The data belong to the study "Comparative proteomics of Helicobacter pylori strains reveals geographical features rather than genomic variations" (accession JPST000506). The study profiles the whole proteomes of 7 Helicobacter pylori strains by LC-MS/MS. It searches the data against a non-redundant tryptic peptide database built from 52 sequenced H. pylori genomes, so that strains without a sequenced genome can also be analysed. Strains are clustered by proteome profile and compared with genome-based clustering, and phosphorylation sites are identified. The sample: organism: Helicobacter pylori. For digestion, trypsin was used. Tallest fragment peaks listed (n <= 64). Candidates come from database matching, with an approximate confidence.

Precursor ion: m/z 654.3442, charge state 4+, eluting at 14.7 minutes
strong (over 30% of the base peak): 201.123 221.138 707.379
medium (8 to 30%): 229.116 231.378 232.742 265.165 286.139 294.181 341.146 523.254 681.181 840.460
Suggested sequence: DLGINPEWISKIENLNAALNDFK - tentative, 60%
Neutral mass: 2613.348 Da
Interpreted peaks: 294.181 = y2; 523.254 = y4; 707.379 = y6; 229.116 = b2; 286.139 = b3; 201.123 = a2; 341.146 = internal NPE